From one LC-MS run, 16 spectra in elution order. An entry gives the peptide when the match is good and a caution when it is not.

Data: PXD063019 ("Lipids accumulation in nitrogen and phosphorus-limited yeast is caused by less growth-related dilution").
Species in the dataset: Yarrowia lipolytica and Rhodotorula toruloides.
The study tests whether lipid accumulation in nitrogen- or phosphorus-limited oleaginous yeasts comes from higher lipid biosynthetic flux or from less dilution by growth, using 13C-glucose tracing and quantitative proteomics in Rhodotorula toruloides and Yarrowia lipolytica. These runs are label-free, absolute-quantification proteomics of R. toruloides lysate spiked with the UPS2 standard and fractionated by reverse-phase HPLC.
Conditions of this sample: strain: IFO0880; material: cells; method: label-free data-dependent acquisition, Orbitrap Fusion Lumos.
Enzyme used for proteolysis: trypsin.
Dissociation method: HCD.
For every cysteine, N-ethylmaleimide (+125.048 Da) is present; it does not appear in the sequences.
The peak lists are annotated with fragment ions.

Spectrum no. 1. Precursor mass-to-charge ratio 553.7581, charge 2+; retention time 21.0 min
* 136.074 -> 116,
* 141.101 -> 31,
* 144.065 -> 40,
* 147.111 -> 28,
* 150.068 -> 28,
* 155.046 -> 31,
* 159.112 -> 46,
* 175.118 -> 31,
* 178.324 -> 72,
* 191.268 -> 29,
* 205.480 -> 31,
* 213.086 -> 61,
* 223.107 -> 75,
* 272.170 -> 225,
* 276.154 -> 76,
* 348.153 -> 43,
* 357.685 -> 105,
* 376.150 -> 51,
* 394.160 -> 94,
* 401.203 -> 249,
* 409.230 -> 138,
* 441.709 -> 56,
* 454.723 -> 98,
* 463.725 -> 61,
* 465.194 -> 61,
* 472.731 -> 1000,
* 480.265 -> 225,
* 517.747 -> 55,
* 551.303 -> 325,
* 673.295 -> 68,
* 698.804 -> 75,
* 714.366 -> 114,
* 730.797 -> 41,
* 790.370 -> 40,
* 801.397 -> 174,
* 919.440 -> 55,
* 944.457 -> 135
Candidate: none found

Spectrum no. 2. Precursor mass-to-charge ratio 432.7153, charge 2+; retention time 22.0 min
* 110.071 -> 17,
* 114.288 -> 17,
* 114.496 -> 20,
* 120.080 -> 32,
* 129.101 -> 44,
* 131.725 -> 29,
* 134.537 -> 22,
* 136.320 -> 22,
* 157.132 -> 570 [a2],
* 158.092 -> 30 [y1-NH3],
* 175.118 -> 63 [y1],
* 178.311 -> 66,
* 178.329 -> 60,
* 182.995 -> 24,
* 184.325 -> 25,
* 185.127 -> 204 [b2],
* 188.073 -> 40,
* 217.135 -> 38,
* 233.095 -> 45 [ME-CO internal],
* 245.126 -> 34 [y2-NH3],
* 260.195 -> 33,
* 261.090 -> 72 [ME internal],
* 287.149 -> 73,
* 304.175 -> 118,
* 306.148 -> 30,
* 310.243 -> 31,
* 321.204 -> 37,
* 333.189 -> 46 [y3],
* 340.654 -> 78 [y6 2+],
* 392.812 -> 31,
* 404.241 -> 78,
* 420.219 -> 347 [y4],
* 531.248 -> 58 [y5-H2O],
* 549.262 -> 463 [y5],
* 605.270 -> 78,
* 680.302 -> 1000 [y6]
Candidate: ALMESASR, 0.90

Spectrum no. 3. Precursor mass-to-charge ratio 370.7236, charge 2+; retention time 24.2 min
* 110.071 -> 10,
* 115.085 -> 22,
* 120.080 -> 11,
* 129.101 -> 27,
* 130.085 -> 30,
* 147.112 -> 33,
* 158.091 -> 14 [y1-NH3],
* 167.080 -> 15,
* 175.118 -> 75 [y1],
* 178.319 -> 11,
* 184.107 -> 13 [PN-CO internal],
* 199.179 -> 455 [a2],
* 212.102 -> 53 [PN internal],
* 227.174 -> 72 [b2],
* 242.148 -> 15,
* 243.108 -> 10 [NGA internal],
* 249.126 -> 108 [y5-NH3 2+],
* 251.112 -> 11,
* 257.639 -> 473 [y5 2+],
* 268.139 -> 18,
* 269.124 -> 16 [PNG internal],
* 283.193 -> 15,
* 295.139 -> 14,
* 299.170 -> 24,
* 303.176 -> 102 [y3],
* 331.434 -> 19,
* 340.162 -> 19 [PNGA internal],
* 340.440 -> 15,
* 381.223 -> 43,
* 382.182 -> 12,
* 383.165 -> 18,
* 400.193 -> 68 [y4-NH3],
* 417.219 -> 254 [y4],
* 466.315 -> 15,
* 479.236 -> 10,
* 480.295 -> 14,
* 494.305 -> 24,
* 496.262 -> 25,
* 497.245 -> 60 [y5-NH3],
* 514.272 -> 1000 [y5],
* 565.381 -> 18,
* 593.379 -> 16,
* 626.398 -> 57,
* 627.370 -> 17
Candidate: LLPNGAR, 0.70

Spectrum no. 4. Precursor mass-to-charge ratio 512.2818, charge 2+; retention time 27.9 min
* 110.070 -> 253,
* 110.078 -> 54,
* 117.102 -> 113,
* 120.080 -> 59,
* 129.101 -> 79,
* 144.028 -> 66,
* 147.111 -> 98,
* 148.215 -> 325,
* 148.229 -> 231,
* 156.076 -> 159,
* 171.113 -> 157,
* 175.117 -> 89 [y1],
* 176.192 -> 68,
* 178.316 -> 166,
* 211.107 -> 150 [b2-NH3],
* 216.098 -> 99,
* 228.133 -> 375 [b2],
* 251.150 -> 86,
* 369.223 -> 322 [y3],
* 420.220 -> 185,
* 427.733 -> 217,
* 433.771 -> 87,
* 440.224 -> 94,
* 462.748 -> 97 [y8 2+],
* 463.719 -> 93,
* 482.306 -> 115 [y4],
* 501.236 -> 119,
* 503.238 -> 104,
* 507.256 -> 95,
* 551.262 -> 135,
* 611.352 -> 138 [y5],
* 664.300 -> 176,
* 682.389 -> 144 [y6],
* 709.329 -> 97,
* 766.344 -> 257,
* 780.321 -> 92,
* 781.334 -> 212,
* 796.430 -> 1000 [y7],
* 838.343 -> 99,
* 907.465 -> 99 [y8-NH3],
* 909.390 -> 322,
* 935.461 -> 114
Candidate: VQNAELPPR, 0.99

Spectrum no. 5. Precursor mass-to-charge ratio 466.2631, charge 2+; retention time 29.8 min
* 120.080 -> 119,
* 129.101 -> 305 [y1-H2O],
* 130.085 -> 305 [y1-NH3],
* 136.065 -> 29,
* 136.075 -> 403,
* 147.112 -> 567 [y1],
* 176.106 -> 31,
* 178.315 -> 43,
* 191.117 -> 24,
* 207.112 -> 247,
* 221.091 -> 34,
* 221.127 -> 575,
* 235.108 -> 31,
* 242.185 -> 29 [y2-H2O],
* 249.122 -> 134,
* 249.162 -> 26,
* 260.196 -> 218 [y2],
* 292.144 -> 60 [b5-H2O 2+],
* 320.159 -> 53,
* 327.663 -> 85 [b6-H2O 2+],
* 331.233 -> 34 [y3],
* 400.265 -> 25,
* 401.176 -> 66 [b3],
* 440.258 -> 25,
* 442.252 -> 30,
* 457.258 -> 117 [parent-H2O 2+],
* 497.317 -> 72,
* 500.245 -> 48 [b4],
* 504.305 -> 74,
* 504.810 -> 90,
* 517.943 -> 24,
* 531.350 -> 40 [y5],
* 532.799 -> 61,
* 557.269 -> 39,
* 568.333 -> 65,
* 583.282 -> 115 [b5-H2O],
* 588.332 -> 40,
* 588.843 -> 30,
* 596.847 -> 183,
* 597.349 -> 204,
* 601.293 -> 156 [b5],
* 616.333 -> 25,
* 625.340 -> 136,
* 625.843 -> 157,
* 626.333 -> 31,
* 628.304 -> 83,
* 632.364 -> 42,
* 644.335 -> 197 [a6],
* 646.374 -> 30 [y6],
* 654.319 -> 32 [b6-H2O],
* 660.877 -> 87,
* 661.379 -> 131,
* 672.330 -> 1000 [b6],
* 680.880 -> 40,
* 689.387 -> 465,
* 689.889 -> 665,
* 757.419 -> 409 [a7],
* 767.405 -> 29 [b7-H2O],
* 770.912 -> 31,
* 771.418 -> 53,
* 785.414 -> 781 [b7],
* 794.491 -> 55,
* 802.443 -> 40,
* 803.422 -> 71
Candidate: (+42.01)-SRDVTALK, 0.90

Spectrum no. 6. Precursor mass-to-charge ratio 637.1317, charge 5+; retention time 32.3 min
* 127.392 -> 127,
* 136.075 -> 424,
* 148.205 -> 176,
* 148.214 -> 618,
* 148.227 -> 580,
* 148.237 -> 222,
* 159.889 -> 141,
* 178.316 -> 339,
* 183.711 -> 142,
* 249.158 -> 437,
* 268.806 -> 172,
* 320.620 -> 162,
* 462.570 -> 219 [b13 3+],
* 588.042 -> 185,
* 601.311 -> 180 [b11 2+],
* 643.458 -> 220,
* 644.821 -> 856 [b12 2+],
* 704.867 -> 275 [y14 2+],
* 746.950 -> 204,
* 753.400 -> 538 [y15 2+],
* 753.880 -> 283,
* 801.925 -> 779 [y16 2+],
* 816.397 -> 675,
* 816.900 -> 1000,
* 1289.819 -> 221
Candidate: HTAQLVQQHSASPPPPPPPSQQGQGAGLGRR, 0.60

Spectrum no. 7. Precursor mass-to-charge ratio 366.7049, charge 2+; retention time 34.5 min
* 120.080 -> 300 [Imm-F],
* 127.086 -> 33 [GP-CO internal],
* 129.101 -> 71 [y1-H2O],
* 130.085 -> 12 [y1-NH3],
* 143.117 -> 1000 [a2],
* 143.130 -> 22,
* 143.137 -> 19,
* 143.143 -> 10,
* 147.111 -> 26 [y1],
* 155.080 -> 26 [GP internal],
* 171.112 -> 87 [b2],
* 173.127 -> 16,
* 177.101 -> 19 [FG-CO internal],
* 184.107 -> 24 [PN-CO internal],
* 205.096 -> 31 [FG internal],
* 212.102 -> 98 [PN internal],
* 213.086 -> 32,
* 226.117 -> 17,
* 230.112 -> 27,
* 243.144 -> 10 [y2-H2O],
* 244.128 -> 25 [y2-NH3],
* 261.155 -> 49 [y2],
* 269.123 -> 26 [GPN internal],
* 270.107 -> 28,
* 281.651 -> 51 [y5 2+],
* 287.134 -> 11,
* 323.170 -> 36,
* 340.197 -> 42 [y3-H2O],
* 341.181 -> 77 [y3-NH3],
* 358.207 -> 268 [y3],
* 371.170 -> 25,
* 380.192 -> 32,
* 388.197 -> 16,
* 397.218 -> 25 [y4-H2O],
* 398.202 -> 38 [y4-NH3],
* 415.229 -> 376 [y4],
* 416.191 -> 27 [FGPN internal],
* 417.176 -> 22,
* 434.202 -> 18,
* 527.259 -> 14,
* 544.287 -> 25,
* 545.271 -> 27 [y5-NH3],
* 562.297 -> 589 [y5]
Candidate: GIFGPNK, 0.95

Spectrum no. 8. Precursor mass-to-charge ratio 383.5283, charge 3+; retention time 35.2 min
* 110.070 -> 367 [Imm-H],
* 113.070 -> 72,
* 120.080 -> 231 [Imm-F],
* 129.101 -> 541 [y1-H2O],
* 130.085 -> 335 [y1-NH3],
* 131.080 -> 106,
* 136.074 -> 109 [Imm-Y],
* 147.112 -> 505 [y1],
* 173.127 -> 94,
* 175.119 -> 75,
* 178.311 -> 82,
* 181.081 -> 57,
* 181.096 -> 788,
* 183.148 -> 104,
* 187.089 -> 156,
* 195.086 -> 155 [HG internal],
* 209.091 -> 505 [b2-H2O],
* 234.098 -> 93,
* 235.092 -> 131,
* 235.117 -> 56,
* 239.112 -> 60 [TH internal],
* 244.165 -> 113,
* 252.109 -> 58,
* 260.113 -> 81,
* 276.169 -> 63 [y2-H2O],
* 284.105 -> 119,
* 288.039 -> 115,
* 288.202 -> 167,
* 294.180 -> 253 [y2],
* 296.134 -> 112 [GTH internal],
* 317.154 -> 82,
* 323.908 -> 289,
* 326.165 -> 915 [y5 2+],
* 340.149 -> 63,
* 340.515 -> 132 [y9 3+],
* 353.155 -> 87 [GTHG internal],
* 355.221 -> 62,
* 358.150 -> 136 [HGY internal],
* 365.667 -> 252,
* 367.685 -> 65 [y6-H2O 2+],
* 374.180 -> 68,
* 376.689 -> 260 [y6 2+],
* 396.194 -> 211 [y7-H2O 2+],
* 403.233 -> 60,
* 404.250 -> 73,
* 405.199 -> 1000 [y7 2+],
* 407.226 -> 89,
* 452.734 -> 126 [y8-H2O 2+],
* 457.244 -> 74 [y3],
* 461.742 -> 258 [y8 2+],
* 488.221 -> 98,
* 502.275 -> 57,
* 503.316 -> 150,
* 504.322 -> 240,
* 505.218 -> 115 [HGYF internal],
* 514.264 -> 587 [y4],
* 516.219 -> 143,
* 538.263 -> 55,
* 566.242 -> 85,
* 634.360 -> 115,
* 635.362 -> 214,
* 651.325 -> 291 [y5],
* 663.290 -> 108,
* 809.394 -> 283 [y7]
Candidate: EPLGTHGYFK, 0.99

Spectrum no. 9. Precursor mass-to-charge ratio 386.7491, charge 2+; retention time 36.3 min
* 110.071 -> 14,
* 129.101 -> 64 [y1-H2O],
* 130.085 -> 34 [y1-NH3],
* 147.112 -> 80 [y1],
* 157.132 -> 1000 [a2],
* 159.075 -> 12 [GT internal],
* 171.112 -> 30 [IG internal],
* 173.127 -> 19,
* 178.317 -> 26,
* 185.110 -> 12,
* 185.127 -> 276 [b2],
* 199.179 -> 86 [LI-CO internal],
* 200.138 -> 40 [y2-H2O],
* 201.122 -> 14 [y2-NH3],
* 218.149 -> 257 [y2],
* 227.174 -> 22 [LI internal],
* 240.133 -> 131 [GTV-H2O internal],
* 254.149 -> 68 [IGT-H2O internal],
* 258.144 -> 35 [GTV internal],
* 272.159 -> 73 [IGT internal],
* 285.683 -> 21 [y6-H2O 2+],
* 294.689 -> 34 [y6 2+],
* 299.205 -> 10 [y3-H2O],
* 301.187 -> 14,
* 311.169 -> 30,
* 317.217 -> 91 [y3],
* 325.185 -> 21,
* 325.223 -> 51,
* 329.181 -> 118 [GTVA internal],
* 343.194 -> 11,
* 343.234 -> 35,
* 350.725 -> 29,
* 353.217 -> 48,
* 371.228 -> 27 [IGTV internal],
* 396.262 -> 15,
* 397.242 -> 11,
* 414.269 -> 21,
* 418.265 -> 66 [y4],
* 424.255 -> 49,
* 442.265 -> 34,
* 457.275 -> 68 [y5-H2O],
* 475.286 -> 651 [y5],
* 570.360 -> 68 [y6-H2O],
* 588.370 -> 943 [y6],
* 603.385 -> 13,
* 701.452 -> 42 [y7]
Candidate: ALIGTVAK, 0.98

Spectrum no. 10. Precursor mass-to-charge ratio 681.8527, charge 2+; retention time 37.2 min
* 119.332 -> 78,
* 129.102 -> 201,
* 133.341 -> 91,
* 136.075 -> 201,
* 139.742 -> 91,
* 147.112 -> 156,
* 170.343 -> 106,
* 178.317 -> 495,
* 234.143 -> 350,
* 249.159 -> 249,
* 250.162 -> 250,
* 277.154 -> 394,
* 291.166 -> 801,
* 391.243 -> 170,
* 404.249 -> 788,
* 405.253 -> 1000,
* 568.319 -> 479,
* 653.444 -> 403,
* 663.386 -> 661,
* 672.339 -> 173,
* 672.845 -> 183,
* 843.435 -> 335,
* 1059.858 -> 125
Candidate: unknown

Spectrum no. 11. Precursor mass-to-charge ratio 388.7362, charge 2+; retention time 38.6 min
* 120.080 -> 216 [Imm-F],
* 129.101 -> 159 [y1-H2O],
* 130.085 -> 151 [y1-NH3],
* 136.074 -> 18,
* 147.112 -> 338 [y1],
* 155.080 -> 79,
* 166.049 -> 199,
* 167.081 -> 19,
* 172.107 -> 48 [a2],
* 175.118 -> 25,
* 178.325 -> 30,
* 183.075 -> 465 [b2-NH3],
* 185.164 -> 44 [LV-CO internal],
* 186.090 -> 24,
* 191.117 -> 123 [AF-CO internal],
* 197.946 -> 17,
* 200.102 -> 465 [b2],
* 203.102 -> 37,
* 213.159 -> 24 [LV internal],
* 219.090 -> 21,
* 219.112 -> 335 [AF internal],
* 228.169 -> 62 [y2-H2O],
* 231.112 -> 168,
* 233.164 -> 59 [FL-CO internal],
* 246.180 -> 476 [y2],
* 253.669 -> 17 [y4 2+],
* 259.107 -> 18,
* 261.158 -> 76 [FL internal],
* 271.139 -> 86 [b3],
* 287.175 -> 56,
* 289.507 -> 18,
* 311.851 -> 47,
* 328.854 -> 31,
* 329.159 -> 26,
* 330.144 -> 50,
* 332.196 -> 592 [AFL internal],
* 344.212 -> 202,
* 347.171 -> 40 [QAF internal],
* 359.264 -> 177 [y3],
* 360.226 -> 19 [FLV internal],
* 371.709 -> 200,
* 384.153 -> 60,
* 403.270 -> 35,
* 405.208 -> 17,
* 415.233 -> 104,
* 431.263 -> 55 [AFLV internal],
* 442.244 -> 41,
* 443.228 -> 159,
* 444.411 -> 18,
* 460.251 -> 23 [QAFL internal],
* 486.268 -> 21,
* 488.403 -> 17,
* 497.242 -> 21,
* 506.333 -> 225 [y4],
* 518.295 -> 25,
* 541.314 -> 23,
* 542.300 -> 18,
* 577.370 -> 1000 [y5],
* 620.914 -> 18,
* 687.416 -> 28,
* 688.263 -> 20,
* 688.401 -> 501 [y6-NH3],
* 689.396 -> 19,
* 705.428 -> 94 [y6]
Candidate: AQAFLVK, 0.95

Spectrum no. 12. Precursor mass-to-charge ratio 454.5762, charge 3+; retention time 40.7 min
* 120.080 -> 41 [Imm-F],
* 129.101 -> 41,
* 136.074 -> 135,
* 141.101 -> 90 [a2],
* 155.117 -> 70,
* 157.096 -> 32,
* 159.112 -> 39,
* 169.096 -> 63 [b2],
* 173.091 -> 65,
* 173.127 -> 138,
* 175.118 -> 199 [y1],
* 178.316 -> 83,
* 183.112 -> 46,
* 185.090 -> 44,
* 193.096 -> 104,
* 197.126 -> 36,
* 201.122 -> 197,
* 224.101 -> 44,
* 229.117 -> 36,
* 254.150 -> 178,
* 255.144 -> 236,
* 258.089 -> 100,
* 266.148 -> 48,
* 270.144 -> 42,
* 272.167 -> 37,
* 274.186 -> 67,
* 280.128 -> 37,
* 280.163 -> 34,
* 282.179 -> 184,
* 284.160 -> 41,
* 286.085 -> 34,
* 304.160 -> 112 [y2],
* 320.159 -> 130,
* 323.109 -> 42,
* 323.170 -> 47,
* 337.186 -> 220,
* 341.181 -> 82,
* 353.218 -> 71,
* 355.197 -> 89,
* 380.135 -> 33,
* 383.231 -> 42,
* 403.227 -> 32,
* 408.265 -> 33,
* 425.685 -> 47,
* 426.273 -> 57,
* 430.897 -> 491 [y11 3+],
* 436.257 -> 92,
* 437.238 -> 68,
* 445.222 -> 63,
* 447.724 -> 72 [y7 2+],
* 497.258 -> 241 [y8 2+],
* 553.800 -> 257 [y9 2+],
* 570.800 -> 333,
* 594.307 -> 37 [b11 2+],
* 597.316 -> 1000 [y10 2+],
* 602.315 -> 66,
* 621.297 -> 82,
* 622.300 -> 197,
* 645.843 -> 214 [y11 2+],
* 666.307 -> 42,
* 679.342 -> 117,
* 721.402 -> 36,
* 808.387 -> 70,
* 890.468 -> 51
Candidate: APSIVTFRGEER, 0.95

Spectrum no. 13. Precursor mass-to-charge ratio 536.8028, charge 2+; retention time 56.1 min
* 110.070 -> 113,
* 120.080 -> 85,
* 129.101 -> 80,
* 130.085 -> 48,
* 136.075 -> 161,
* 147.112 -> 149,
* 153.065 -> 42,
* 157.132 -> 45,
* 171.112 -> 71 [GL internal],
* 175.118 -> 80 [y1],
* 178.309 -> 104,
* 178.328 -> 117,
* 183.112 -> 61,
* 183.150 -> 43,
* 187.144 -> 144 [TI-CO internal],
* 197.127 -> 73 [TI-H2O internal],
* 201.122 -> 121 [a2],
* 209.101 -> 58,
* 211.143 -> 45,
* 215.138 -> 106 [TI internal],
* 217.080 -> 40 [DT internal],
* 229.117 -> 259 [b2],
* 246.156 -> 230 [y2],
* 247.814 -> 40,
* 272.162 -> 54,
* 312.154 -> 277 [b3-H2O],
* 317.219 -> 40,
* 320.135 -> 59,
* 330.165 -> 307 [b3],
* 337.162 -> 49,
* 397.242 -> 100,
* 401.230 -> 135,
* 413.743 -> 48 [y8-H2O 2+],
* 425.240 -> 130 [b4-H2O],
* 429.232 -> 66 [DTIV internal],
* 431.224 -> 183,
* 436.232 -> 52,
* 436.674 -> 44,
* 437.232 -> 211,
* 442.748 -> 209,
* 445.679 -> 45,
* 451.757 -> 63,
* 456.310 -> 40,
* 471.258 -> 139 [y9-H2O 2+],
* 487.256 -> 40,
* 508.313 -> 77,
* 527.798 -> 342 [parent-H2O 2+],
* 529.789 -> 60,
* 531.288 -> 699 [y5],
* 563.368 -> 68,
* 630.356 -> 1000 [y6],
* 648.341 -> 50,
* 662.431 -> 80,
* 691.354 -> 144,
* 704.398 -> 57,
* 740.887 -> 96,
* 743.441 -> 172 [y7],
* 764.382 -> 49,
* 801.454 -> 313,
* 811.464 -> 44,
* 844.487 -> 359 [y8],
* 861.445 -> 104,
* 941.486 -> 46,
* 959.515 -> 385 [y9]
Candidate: IDTIVGLDAR, 0.98

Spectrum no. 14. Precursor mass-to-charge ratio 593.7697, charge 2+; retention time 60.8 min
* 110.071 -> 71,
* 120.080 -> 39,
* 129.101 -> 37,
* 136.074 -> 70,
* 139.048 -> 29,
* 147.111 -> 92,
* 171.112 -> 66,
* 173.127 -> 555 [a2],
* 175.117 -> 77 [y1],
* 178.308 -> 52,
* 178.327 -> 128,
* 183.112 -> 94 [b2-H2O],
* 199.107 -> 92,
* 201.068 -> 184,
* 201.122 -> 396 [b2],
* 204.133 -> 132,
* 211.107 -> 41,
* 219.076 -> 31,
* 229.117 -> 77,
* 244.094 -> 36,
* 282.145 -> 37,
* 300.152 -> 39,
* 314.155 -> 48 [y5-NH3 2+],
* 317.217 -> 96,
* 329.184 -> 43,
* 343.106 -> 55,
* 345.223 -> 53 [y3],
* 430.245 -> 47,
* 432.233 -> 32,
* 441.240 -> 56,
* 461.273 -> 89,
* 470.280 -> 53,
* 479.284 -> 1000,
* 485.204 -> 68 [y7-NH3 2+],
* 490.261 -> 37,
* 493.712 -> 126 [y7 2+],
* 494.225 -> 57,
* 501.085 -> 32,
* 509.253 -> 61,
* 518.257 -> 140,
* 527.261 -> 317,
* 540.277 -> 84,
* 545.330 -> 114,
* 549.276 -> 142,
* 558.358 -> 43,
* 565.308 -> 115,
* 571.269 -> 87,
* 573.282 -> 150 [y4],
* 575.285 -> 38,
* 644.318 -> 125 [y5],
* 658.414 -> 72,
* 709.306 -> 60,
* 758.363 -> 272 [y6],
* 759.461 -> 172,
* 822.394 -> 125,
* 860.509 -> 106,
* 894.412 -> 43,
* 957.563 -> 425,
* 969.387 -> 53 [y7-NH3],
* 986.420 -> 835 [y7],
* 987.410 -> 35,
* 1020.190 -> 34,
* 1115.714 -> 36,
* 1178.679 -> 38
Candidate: SLCNACGLR, 0.95

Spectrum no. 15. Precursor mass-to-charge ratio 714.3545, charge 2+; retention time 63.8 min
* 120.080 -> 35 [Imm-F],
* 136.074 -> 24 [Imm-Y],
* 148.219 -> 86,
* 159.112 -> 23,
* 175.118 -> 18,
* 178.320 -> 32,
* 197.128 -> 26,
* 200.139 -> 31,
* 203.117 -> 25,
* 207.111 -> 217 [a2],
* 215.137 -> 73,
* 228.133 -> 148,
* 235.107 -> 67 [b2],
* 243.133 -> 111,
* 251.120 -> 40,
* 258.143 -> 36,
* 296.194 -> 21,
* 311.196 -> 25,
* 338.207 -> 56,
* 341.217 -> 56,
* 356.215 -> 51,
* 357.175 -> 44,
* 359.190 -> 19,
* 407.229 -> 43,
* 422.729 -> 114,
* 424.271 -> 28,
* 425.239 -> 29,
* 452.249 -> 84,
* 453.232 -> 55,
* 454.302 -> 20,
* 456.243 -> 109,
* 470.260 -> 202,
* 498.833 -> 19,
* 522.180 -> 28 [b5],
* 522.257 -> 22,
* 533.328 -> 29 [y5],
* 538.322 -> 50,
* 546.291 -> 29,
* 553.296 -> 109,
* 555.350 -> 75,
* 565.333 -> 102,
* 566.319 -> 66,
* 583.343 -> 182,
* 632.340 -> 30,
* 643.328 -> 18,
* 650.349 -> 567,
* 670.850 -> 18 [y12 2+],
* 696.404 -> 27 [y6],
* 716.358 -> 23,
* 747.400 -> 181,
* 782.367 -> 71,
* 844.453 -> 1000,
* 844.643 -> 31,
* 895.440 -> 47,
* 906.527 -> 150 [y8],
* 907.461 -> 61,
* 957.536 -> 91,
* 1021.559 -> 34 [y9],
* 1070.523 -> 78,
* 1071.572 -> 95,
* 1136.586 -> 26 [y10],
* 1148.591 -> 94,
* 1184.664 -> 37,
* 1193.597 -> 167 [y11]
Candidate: SFGDDPLYSTVVK, 0.90

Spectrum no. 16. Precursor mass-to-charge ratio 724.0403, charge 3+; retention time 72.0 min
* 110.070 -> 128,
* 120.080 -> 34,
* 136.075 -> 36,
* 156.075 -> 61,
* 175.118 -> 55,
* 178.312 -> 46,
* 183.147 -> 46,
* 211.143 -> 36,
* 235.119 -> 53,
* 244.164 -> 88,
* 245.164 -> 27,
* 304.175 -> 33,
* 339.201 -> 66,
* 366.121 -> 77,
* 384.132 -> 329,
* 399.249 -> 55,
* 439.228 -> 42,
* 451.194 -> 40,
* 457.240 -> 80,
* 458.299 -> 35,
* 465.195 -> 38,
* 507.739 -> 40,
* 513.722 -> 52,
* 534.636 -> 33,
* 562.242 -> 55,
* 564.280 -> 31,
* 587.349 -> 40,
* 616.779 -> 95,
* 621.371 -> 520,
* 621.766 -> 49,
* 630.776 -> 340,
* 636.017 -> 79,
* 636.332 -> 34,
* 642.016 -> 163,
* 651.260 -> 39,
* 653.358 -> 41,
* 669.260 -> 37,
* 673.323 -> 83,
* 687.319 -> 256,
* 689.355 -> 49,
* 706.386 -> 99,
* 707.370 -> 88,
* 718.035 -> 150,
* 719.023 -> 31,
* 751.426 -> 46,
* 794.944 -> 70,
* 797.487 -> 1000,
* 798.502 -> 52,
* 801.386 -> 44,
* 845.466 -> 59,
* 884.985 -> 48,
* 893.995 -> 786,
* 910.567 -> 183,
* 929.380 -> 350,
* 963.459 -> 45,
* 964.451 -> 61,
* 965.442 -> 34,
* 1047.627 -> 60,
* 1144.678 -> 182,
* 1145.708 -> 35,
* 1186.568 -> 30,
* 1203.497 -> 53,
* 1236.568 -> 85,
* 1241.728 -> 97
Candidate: none found